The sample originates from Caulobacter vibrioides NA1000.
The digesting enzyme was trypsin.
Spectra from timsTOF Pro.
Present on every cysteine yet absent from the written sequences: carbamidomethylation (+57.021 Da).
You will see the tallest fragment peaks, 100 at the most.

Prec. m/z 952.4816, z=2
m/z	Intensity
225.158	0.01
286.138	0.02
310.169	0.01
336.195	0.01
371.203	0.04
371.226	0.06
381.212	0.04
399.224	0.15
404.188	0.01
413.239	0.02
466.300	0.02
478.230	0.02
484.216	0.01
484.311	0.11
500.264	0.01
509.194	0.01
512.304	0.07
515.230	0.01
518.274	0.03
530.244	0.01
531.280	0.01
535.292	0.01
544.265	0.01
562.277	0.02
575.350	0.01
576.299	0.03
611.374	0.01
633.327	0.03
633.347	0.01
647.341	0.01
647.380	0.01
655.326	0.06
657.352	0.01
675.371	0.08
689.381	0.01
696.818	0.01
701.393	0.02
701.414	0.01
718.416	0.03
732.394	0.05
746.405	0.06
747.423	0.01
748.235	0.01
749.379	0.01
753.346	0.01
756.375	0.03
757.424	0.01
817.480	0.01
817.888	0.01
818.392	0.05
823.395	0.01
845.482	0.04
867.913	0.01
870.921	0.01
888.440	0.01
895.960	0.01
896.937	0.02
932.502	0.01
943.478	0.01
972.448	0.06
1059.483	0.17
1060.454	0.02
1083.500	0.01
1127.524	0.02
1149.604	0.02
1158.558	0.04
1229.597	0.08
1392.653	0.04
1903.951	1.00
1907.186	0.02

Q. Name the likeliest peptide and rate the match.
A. LGVEIYAVSTDTHFSHK
Est. probability: 99%
Next best: n/a

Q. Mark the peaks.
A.
internal GVE 286.138
y3+ 371.203
a4+ 371.226
b4-H2O+ 381.212
b4+ 399.224
a5+ 484.311
y4-H2O+ 500.264
b5+ 512.304
y4+ 518.274
y9++ 530.244
y5+ 655.326
b6-H2O+ 657.352
b6+ 675.371
y12++ 696.818
a7+ 718.416
b7+ 746.405
y6+ 756.375
a8+ 817.480
y14++ 817.888
b8+ 845.482
b9+ 932.502
prec-H2O++ 943.478
y8+ 972.448
y9+ 1059.483
y10+ 1158.558
y11+ 1229.597
y12+ 1392.653
prec+ 1903.951

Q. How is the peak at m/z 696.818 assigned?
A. Assignment for m/z 696.818: y12++, i.e. the last 12 residues (YAVSTDTHFSHK), charge 2+.

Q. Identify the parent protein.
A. Alkyl hydroperoxide reductase C (CCNA_03012, A0A0H3CDP2), residues 64 to 80.